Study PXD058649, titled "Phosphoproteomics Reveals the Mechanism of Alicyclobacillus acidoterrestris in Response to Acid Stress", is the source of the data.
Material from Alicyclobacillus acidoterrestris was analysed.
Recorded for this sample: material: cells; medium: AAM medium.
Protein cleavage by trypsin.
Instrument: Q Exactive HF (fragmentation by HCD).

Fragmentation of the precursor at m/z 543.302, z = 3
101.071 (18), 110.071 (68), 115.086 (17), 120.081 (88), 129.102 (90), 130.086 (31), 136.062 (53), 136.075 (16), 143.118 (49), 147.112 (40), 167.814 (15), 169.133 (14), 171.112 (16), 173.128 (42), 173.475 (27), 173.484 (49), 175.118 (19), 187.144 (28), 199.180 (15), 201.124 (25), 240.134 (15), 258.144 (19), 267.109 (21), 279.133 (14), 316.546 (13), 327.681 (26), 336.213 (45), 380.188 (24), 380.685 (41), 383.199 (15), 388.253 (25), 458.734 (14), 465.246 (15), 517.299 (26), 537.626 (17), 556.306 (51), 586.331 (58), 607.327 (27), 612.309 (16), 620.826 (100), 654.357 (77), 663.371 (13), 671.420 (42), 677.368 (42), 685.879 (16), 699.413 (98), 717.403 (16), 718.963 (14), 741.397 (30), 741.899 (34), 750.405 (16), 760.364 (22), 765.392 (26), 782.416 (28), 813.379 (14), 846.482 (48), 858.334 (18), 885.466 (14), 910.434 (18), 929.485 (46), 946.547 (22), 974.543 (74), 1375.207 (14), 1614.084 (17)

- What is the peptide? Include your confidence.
  TLRQSIFQHELQK
Chance of being right: 99%
Other candidates: n/a

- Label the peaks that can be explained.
  y1 (147.112), y3 (388.253), y4 (517.299), y5 (654.357), y5++ (327.681), y6 (782.416), y7 (929.485), y7++ (465.246), b5 (586.331), b6 (699.413), b7 (846.482), b8 (974.543), b9++ (556.306), b10++ (620.826), b11++ (677.368), b12++ (741.397), y1-H2O (129.102), y1-NH3 (130.086), y2-NH3 (258.144), y6-NH3 (765.392), y6-NH3++ (383.199), b10-NH3++ (612.309), a2 (187.144), a6 (671.420), a8 (946.547), prec-NH3+++ (537.626), internal SI-CO (173.128), internal SI (201.124), internal HE (267.109), Q immonium (101.071), H immonium (110.071), F immonium (120.081), b12++ isotope (741.899)

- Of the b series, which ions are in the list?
  b5, b6, b7, b8, b9, b10, b11 and b12.

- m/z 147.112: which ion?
  The peak at m/z 147.112 is y1: the last residue (K), charge 1+.

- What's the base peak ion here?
  The signal at m/z 620.826 is annotated b10++: the first 10 residues (TLRQSIFQHE), charge 2+.

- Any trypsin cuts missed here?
  1; cleavage was missed after R3.